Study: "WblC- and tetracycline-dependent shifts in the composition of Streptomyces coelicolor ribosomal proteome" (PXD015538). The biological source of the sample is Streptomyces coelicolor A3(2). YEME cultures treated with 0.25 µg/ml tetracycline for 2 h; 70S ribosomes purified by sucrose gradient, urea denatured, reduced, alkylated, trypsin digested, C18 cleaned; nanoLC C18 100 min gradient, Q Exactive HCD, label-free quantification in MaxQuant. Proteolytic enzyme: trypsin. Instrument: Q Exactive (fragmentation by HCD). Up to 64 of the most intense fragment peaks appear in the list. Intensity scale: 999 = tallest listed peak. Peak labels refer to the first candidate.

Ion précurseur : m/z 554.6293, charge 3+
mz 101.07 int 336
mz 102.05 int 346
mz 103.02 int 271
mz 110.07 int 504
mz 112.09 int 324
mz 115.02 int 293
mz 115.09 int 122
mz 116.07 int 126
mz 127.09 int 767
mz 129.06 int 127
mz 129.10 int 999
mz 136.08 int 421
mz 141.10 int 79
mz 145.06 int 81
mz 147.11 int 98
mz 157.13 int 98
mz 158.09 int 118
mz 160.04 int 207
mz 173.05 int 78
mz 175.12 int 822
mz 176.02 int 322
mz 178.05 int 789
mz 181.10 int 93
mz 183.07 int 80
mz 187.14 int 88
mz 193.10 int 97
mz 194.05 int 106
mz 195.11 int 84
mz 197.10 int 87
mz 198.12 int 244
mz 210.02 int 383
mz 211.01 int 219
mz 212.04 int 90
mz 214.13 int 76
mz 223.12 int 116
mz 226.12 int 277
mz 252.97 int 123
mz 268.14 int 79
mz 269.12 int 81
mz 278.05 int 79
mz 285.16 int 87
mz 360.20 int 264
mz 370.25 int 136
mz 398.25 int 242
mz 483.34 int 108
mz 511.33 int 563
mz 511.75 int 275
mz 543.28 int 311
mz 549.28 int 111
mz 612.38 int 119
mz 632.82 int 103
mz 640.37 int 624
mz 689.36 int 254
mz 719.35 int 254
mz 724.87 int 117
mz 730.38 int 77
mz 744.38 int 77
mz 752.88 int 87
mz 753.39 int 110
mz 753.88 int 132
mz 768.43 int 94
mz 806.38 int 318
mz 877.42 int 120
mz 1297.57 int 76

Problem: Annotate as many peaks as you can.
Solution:
immonium Q	101.07
immonium E	102.05
immonium R-NH3	112.09
immonium Y	136.08
y1-NH3	158.09
y1	175.12
b1	214.13
b2-NH3	268.14
b2	285.16
y3	360.20
a3	370.25
b3	398.25
a4	483.34
b4	511.33
y9^2+	511.75
a5	612.38
y11^2+	632.82
b5	640.37
y12^2+	689.36
y6-NH3	719.35
y13^2+	724.87
b13^2+	744.38
b6	768.43
y7-NH3	806.38
y8-NH3	877.42

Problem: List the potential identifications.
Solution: [Carbamidomethyl]-RAILEQASGYRGQR
Conf.: probable

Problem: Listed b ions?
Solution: b1, b2, b3, b4, b5, b6 and b13.

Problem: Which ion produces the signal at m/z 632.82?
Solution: Identity of m/z 632.82: y11^2+ - the last 11 residues (LEQASGYRGQR), charge 2+.

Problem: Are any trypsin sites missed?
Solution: No cut occurred after R1 and R11, so the count is 2.

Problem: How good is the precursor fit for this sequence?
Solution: Using the theoretical m/z of 554.6325, one obtains an error of -5.8 ppm.